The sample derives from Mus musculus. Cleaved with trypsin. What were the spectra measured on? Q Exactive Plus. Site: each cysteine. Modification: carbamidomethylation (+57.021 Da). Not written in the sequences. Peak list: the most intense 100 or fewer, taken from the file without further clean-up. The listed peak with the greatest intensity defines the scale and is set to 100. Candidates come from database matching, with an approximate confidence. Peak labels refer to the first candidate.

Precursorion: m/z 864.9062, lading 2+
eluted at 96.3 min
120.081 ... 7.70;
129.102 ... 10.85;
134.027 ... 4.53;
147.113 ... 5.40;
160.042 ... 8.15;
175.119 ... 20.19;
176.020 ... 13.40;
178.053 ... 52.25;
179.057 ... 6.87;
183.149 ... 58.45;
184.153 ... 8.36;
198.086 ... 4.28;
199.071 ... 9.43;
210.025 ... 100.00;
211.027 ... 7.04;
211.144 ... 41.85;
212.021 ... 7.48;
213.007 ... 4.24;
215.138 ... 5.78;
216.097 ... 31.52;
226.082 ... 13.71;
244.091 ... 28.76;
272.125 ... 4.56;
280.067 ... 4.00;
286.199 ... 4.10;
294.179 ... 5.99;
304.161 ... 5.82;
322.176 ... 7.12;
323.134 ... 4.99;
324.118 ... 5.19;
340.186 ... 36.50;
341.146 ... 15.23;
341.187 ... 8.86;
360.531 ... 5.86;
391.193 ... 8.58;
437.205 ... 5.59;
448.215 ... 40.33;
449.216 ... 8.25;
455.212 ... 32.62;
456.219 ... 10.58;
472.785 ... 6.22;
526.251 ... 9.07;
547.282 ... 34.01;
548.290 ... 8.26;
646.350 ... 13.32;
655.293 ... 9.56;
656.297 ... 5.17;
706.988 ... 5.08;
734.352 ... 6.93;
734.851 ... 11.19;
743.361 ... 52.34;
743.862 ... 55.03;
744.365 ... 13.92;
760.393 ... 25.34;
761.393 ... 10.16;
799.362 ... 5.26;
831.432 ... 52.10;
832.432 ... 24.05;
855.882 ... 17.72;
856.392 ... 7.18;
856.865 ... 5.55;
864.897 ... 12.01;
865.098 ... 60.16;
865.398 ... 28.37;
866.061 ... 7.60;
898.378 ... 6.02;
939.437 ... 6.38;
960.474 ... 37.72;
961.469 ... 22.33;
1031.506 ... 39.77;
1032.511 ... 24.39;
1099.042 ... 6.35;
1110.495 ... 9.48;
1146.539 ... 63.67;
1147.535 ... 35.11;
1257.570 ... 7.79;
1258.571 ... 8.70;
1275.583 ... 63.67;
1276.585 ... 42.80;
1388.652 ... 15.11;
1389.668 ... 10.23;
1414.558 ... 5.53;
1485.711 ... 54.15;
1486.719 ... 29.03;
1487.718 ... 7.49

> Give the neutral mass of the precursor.
Result 1727.798 Da; calc: (m/z − 1.00728) × 2.

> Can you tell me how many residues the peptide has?
16 residues.

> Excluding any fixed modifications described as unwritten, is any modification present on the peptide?
No, there is none to report.

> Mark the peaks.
{"175.119": "y1", "183.149": "int PL-CO", "184.153": "int PL-CO 13C", "211.144": "int PL", "216.097": "a2", "226.082": "b2-H2O", "244.091": "b2", "272.125": "int AEA", "304.161": "y2", "322.176": "int EPL-H2O", "323.134": "b3-H2O", "324.118": "b3-NH3", "340.186": "int EPL", "341.146": "b3", "341.187": "int EPL 13C", "391.193": "y3", "437.205": "b4-NH3", "448.215": "y4", "449.216": "y4 13C", "455.212": "int PLED", "456.219": "int PLED 13C", "526.251": "int PLEDA", "547.282": "y5", "548.290": "y5 13C", "646.350": "y6", "655.293": "int PLEDAE", "656.297": "int PLEDAE 13C", "734.352": "y14-H2O++", "734.851": "y14-NH3++", "743.361": "y14++", "743.862": "y14++ 13C", "744.365": "y14++ 13C2", "760.393": "y7", "761.393": "y7 13C", "799.362": "y15-NH3++", "831.432": "y8", "832.432": "y8 13C", "898.378": "b8", "960.474": "y9", "961.469": "y9 13C", "1031.506": "y10", "1032.511": "y10 13C", "1146.539": "y11", "1147.535": "y11 13C", "1257.570": "y12-H2O", "1258.571": "y12-H2O 13C", "1275.583": "y12", "1276.585": "y12 13C", "1388.652": "y13", "1485.711": "y14", "1486.719": "y14 13C", "1487.718": "y14 13C2"}

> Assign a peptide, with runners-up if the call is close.
- NEPLEDAEANVVGSER [99%]